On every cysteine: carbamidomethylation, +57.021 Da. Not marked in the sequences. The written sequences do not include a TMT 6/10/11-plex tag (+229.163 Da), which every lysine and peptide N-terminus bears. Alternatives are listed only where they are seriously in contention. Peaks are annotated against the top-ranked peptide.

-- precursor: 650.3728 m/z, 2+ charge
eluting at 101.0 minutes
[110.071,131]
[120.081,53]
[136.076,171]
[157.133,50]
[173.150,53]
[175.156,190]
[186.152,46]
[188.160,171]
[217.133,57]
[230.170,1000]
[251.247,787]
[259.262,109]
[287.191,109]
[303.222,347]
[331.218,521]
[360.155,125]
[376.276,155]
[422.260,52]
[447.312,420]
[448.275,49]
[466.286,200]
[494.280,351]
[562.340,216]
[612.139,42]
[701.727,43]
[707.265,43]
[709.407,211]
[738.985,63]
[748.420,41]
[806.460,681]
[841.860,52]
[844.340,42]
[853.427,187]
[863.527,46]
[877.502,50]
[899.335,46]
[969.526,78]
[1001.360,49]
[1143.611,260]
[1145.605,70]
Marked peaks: imm F (120.081); imm Y (136.076); intact tag (230.170); a1 (303.222); b1 (331.218); internal-PFD (360.155); y1 (376.276); y2 (447.312); a2 (466.286); b2 (494.280); y3 (562.340); y4 (709.407); y5 (806.460); b5 (853.427); y6 (969.526)
Hits:
  TYPFDAK (confidence 99%)
PTMs: only the fixed ones; Monoisotopic mass: 1298.7276 Da; Backbone bonds with an ion: 6 of 6; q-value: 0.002; Species: Mytilus galloprovincialis; Observed mass: 1298.731 Da; Residues the ladder does not order: none

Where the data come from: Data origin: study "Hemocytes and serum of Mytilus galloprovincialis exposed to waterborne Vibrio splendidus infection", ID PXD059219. Sample: Mytilus galloprovincialis. Hemolymph pools centrifuged into hemocytes and serum; urea/thiourea/CHAPS lysis, acetone precipitation, TCEP/IAA, trypsin digestion; TMT-10plex labelling (5 control, 5 infected), high-pH reversed-phase fractionation into 8 fractions; nanoLC-MS/MS on LTQ-Orbitrap Elite. Enzyme: trypsin. Measured on LTQ Orbitrap Elite.